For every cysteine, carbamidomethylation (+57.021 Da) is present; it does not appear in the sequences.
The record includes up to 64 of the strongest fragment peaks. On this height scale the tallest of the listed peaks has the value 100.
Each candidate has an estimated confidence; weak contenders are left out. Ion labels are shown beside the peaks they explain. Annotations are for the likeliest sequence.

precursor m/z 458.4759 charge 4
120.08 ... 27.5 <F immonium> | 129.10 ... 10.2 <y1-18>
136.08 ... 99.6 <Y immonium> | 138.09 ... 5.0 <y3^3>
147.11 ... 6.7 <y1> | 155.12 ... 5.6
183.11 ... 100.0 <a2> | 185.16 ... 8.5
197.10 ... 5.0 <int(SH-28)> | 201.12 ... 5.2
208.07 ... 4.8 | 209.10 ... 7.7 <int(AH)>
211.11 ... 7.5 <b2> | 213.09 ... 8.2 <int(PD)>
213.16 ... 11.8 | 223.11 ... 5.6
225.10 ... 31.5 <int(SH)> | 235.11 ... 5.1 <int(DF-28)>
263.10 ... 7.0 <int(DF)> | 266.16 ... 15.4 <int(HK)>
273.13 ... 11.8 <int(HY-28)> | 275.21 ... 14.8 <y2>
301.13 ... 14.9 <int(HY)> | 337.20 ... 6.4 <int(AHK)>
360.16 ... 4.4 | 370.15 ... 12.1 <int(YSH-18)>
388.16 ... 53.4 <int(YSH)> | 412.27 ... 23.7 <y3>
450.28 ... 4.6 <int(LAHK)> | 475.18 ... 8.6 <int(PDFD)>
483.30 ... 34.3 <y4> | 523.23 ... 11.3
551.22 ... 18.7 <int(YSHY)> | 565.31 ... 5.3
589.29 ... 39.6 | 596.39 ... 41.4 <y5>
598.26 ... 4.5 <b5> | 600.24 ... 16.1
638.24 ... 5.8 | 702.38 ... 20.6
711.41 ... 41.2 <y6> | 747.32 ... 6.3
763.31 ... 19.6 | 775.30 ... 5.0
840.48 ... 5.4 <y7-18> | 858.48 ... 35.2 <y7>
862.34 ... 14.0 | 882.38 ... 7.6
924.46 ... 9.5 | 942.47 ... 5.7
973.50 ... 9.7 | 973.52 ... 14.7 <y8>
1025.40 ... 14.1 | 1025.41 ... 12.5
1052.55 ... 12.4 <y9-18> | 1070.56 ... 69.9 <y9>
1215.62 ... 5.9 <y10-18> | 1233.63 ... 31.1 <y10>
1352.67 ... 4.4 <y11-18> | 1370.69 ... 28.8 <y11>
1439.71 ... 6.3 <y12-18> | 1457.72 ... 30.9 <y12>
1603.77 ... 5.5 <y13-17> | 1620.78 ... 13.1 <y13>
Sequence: (-17.03)-QVYSHYPDFDLAHKK (confidence 0.99)
Modified residues: cyclisation to pyroglutamate on the N-terminus; Molecular formula: C86H119N21O24; Calculated mass: 1829.8737 Da; Intensity explained: 78%; Bond coverage: 13 of 14; Precursor neutral mass: 1829.874 Da; Residues whose order the peaks leave open: Q1-V2

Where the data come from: Organisms in this study: Spodoptera frugiperda and Trichoplusia ni. Experimental condition: strain: High Five; material: cells; extract: tryptic peptides, high pH reversed-phase prefractionated; method: MaxQuant Andromeda peak list, HCD FTMS. Enzyme: trypsin. Multiply charged fragments may be listed at their singly charged m/z, since the data were charge-deconvoluted.